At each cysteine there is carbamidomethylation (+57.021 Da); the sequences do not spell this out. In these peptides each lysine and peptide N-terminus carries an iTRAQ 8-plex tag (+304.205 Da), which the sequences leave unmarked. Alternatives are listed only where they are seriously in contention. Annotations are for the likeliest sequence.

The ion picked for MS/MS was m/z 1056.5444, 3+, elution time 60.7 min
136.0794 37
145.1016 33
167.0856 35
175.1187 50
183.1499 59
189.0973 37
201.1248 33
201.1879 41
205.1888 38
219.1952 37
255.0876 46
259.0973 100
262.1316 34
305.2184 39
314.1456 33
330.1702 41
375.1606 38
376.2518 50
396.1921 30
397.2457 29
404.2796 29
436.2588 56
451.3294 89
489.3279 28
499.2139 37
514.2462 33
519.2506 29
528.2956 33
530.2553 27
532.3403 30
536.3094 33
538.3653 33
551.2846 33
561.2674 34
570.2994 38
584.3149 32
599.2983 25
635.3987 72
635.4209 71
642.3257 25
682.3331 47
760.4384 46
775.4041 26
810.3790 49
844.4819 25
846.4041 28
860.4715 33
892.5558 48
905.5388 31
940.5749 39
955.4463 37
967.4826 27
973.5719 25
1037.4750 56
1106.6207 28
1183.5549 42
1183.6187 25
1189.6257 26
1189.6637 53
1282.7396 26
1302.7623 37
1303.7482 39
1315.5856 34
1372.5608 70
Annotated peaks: 175.12 -> y1+; 436.26 -> b1+; 551.28 -> b2+; 682.33 -> b3+; 810.38 -> b4+; 860.47 -> y7+; 973.57 -> y8+; 1037.48 -> b7-H2O+; 1189.63 -> y10+; 1315.59 -> b9+; 1372.56 -> b10+
Peptide: MDMQGTSMEGPIPSVISELTTLQELR
Probability: 90%
Formula: C127[13C]7H227N34[15N]O46S3 | Calculated monoisotopic mass: 3166.5867 Da | Matched intensity: 19% | Bond coverage: 10 of 25 | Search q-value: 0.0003 | Order not shown by the fragments: G5-E9, P11-I16, S17-E18, T20-L25

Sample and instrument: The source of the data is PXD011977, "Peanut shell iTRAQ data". Source species: Arachis hypogaea. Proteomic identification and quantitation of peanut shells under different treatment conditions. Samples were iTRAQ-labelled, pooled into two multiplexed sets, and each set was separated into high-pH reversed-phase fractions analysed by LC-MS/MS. Digest: trypsin. Measured on TripleTOF 5600.